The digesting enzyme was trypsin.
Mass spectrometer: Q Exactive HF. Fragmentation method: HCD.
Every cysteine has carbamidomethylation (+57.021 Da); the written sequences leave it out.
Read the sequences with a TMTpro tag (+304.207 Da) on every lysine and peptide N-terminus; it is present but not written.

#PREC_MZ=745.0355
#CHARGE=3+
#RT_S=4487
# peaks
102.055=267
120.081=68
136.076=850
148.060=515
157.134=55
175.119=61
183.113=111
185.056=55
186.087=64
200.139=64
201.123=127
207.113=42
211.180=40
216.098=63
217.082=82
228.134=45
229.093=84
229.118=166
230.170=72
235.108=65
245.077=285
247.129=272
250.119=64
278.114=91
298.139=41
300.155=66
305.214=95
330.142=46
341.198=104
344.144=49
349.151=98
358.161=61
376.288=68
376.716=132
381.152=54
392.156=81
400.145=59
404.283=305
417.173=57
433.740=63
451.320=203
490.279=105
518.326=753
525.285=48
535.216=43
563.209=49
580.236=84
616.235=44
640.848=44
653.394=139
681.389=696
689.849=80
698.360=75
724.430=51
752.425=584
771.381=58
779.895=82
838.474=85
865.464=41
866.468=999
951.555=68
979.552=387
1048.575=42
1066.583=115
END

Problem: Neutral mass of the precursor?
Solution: Multiplying (m/z − 1.00728) by 3 gives a neutral mass of 2232.085 Da.

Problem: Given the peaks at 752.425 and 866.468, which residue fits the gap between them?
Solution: Observed difference: 114.043. Matching residue: asparagine (N). Residue mass: 114.043.

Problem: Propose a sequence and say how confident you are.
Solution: VNYANISTNNYALDEVE
Match confidence: confident, 99%

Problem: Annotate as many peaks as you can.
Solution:
102.055	immonium E
136.076	immonium Y
148.060	y1
183.113	int. IS-H2O
186.087	int. AN
200.139	int. NI-CO
201.123	int. IS
207.113	int. YA-CO
216.098	int. TN
217.082	int. DE-CO
228.134	int. NI
229.093	int. NN
229.118	y2-H2O
235.108	int. YA
245.077	int. DE
247.129	y2
250.119	int. NY-CO
278.114	int. NY
300.155	int. ALD
305.214	cleaved tag
330.142	int. TNN
344.144	int. DEV
349.151	int. NYA
358.161	y3-H2O
376.288	a1
392.156	int. NNY
404.283	b1
417.173	int. STNN
518.326	b2
653.394	a3
681.389	b3
724.430	a4
752.425	b4
838.474	a5
866.468	b5
951.555	a6
979.552	b6
1048.575	b7-H2O
1066.583	b7

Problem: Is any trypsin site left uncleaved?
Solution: No, none.